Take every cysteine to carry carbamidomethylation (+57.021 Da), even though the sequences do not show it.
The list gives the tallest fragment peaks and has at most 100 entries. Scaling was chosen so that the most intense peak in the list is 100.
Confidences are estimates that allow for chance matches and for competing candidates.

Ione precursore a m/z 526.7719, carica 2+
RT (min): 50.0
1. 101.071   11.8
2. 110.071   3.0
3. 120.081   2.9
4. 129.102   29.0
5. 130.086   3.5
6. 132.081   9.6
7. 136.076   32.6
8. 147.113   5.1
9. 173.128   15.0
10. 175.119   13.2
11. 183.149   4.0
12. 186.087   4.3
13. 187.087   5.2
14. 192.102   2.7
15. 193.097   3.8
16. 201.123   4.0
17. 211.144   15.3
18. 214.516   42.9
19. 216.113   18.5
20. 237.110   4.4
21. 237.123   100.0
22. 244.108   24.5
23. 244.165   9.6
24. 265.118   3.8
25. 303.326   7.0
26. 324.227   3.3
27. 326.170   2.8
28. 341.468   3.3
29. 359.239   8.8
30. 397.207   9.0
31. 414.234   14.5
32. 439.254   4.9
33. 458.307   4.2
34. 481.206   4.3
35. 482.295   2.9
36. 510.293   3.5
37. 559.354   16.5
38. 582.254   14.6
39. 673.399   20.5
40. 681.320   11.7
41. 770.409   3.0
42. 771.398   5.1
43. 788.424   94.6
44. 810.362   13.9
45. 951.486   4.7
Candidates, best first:
- TYDNTVAIR	0.99
Chemical formula: C45H73N13O16 | Monoisotopic mass: 1051.5298 Da | Neutral mass: 1051.529 Da
Interpreted peaks:
175.12	y(1)
359.24	y(3)
458.31	y(4)
559.35	y(5)
673.40	y(6)
788.42	y(7)
951.49	y(8)
265.12	b(2)
770.41	y(7)-H2O
771.40	y(7)-NH3
237.12	a(2)
173.13	internal TV-CO
201.12	internal TV
136.08	immonium Y
Apparently also in the isolation window: GWEVTCSSK, 2+, precursor 527.24. Ions: y(1) 147.11, b(2) 244.11, y(4) 481.21, y(5) 582.25, y(6) 681.32, y(7) 810.36

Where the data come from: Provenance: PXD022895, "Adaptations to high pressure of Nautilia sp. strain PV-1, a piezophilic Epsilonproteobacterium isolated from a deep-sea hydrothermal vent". The specimen is from Nautilia sp. PV-1. Conditions of this sample: strain: PV-1; material: cells; genome: NZ_CP026530. Enzyme: trypsin. MS instrument: Q Exactive HF.